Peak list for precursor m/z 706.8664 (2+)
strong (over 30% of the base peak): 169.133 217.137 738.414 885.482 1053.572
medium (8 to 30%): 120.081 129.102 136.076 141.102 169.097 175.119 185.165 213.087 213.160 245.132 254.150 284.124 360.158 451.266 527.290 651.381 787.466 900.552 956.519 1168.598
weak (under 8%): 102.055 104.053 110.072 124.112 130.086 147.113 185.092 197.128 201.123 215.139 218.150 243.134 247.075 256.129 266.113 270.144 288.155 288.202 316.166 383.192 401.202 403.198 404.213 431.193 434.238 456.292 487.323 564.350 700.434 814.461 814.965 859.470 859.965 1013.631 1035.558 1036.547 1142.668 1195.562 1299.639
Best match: IMDPAFSSLYLR (99%)
Mods: none
Share of listed intensity explained: 73%
Backbone bonds with an ion: 11 of 11
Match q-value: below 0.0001
Source protein: Cholesterol 24-hydroxylase (LOC127367917, A0A8C4HU88)
Position in protein: 149-160
Residues whose order the peaks leave open: none
Fragment matches: 175.119 [y1] | 288.202 [y2] | 451.266 [y3] | 564.350 [y4] | 651.381 [y5] | 738.414 [y6] | 885.482 [y7] | 956.519 [y8] | 1053.572 [y9] | 527.290 [y9 2+] | 1168.598 [y10] | 1299.639 [y11] | 245.132 [b2] | 360.158 [b3] | 434.238 [y3-NH3] | 1035.558 [y9-H2O] | 1036.547 [y9-NH3] | 217.137 [a2] | 141.102 [int. PA-CO] | 169.097 [int. PA] | 185.092 [int. DP-CO] | 201.123 [int. SL] | 213.087 [int. DP] | 247.075 [int. MD] | 270.144 [int. SSL-H2O] | 284.124 [int. DPA] | 288.155 [int. SSL] | 316.166 [int. PAF] | 403.198 [int. PAFS] | 431.193 [int. DPAF] | 104.053 [immonium M] | 120.081 [immonium F] | 136.076 [immonium Y]

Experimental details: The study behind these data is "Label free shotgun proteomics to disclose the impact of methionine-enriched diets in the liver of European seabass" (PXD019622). Sample origin: Dicentrarchus labrax. Recorded for this sample: material: liver; time: 85 days of feeding. Digested with trypsin. Recorded on Q Exactive.